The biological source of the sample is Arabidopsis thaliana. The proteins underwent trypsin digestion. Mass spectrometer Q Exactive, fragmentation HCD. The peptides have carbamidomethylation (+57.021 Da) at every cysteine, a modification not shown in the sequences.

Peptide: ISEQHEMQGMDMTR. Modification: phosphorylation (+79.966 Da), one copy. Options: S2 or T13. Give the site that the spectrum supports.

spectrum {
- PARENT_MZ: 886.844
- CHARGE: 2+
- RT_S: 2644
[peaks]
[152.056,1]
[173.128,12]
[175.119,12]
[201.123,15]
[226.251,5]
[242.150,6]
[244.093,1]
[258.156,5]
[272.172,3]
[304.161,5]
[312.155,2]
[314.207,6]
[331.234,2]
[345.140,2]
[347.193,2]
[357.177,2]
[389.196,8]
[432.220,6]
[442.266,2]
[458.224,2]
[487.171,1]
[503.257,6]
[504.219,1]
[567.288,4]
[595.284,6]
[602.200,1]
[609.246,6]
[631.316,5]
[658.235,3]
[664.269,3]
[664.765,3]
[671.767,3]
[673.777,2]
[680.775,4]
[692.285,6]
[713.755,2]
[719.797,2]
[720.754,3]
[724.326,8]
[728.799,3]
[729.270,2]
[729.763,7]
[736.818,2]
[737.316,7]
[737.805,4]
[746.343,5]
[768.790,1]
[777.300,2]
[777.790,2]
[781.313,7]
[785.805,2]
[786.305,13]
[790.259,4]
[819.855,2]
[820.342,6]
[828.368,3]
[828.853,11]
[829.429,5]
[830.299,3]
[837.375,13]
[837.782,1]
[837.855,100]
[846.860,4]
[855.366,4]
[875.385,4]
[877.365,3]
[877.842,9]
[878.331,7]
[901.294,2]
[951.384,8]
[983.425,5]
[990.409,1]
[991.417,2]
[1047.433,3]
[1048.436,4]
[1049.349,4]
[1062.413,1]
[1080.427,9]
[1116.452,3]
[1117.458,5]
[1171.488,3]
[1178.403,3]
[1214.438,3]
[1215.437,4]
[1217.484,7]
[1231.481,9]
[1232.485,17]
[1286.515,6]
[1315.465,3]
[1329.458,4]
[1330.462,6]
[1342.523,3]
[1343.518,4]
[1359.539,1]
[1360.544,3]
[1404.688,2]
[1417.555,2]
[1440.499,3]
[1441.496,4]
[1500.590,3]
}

Putting the modification on T13 matches b2 at 201.123, b5 at 595.284 and b6 at 724.326; putting it on S2 does not. The peptide is ISEQHEMQGMDMT[Phospho]R, with the modification on T13.

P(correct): 99%
Labelled peaks: 173.13 (a2); 175.12 (y1); 201.12 (b2); 258.16 (y2-H3PO4); 312.16 (b3-H2O); 345.14 (int. SEQ); 389.20 (y3-H3PO4); 458.22 (b4); 487.17 (y3); 504.22 (y4-H3PO4); 567.29 (a5); 595.28 (b5); 602.20 (y4); 609.25 (y10-H3PO4++); 658.24 (y10++); 692.29 (y6-H3PO4); 713.76 (y11-NH3++); 724.33 (b6); 781.31 (y13-H3PO4++); 790.26 (y6); 820.34 (y7-H3PO4); 830.30 (y13++); 837.86 (parent-H3PO4++); 855.37 (b7); 877.84 (parent-H2O++); 878.33 (parent-NH3++); 901.29 (y7-NH3); 951.38 (y8-H3PO4); 983.43 (b8); 1080.43 (y9-H3PO4); 1171.49 (b10); 1178.40 (y9); 1217.48 (y10-H3PO4); 1286.52 (b11); 1315.47 (y10); 1417.56 (b12); 1500.59 (b13-H3PO4)